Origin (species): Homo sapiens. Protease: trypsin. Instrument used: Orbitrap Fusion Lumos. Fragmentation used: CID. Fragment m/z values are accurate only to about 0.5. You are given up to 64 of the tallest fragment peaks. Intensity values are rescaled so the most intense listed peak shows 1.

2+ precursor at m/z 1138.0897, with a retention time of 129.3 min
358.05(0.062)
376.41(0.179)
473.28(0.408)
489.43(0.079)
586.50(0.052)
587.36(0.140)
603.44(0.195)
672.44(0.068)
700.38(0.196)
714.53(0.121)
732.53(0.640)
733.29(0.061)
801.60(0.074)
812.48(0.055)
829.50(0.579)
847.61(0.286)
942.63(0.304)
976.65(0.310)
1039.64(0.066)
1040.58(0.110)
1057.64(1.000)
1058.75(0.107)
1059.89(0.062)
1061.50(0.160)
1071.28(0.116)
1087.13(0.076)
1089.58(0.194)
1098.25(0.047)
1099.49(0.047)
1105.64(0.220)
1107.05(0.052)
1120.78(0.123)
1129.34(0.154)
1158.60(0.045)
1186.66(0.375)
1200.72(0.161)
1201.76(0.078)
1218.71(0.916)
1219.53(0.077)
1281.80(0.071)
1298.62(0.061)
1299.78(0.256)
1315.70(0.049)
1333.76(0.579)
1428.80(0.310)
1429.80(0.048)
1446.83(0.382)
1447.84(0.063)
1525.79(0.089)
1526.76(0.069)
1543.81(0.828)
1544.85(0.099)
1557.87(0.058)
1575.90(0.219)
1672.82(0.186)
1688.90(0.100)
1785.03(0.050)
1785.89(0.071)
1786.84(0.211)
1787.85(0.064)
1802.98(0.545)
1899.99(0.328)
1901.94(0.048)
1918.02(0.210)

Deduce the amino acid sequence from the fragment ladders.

Neutral mass 2274.165 Da (precursor m/z 1138.0897, 2+).

With water plus a proton (19.018) as the starting point, the y ladder from the C-terminus reads:
y1 376.41: +357.39 = K(+229.16)
y2 489.43: +113.02 = L/I
y3 603.44: +114.01 = N
y4 732.53: +129.09 = E
y5 847.61: +115.08 = D
y6 976.65: +129.04 = E
y7 1089.58: +112.93 = L/I
y8 1218.71: +129.13 = E
y9 1333.76: +115.05 = D
y10 1446.83: +113.07 = L/I
y11 1575.90: +129.07 = E
y12 1688.90: +113.00 = L/I
y13 1802.98: +114.08 = N
y14 1918.02: +115.04 = D
From the end of the y ladder to the whole peptide (MH+): 357.15 = Q with the terminal +229.16

b ladder as read from the N-terminus, with a proton (1.007) as the base:
b2 473.28: +472.27 = maybe D + Q, or E + N, or G + W, or R + S, after taking off the terminal +229.16; order not shown
b3 587.36: +114.08 = N
b4 700.38: +113.02 = L/I
b5 829.50: +129.12 = E
b6 942.63: +113.13 = L/I
b7 1057.64: +115.01 = D
b8 1186.66: +129.02 = E
b9 1299.78: +113.12 = L/I
b10 1428.80: +129.02 = E
b11 1543.81: +115.01 = D
b12 1672.82: +129.01 = E
b13 1786.84: +114.02 = N
b14 1899.99: +113.15 = L/I
Mass difference, last b ion to MH+ minus H2O: 357.17 = K(+229.16)

So the match is (+229.16)-QDNLEIDEIEDENIK(+229.16), and its mass works out to 2274.163 Da. The ladders do not distinguish L from I.

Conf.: high
Peak annotations:
| m/z | ion |
|---|---|
| 376.41 | y_1 |
| 489.43 | y_2 |
| 603.44 | y_3 |
| 732.53 | y_4 |
| 847.61 | y_5 |
| 976.65 | y_6 |
| 1089.58 | y_7 |
| 1218.71 | y_8 |
| 1333.76 | y_9 |
| 1446.83 | y_10 |
| 1575.90 | y_11 |
| 1688.90 | y_12 |
| 1802.98 | y_13 |
| 1918.02 | y_14 |
| 473.28 | b_2 |
| 587.36 | b_3 |
| 700.38 | b_4 |
| 829.50 | b_5 |
| 942.63 | b_6 |
| 1057.64 | b_7 |
| 1186.66 | b_8 |
| 1299.78 | b_9 |
| 1428.80 | b_10 |
| 1543.81 | b_11 |
| 1672.82 | b_12 |
| 1786.84 | b_13 |
| 1899.99 | b_14 |
| 586.50 | y_3-NH3 |
| 714.53 | y_4-H2O |
| 1200.72 | y_8-H2O |
| 1315.70 | y_9-H2O |
| 1557.87 | y_11-H2O |
| 1785.03 | y_13-H2O |
| 1785.89 | y_13-NH3 |
| 812.48 | b_5-NH3 |
| 1039.64 | b_7-H2O |
| 1040.58 | b_7-NH3 |
| 1281.80 | b_9-H2O |
| 1525.79 | b_11-H2O |
| 672.44 | a_4 |
| 801.60 | a_5 |
| 1158.60 | a_8 |
| 1129.34 | parent-H2O++ |
| 1058.75 | b_7 iso1 |
| 1219.53 | y_8 iso1 |
| 1447.84 | y_10 iso1 |
| 1544.85 | b_11 iso1 |
| 1787.85 | b_13 iso1 |